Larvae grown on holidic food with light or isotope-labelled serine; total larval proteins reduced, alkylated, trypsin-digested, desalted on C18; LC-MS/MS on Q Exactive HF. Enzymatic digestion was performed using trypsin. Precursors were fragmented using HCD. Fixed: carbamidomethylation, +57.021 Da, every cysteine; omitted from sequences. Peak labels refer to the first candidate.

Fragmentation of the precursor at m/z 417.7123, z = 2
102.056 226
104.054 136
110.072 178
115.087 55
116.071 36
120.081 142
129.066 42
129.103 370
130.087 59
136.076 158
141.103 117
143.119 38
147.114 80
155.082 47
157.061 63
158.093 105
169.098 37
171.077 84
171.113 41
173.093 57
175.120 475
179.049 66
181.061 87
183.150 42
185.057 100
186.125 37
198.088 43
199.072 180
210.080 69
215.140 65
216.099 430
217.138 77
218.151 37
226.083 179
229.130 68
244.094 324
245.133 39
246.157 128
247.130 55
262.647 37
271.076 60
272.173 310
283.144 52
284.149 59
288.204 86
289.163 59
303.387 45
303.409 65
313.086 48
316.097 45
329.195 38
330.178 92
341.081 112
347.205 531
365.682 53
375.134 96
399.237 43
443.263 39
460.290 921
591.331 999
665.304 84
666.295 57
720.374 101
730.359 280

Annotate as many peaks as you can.
- y1 +R, 175.120
- y2 +A, 246.157
- y3 +T, 347.205
- y4 +I, 460.290
- y5 +M, 591.331
- y6 +E, 720.374
- b2 +NE, 244.094
- b3 +M, 375.134
- y1-17, 158.093
- y2-17, 229.130
- y3-18, 329.195
- y3-17, 330.178
- y4-17, 443.263
- b2-18, 226.083
- a2, 216.099
- int(TA-18), 155.082
- int(TA), 173.093
- int(IT), 215.140
- int(MI-28), 217.138
- int(MI), 245.133
- imm E, 102.056
- imm M, 104.054

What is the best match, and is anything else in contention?
1) NEMITAR | 0.99

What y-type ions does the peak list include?
y1, y2, y3, y4, y5 and y6.

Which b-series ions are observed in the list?
b2 and b3.

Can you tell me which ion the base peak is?
The peak at m/z 591.331 is assigned to y5, which represents the last 5 residues (MITAR), charge 1+.